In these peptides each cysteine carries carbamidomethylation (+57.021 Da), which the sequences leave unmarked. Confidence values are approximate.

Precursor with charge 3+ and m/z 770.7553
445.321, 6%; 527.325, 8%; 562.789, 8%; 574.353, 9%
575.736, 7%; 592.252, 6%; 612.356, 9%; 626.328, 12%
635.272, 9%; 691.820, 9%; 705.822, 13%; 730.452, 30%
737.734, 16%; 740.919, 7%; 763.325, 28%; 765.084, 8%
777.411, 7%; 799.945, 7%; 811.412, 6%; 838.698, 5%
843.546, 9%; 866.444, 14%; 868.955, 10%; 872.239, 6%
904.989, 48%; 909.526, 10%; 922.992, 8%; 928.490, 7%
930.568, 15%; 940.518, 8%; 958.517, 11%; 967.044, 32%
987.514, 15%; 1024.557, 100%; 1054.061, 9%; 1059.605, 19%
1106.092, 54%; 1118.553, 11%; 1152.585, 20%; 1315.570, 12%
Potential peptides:
* VYDDEVRKFVESLGVEKIGK - 99%
Elemental formula: C104H168N26O33 | Calculated mass: 2309.2267 Da | Mass error: +7.5 ppm | Bond coverage: 12 of 19 | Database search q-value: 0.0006 | Stretches of unproven order: E5-F9, G14-V15, K17-I18, G19-K20
Explained peaks:
445.321: y4
574.353: y5
730.452: y7
843.546: y8
930.568: y9
1059.605: y10
909.526: y16++
967.044: y17++
1024.557: y18++
1106.092: y19++
737.734: y19+++
1152.585: b9
626.328: b10++
868.955: b15++
1054.061: b18++
958.517: y17-NH3++
987.514: b8-H2O
765.084: precursor-NH3+++

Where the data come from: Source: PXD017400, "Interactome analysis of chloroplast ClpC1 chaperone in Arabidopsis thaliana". organism=Arabidopsis thaliana. The sample: material: rosette leaf, StrepTactin affinity eluate. The proteins had been digested by trypsin. Instrument | Q Exactive.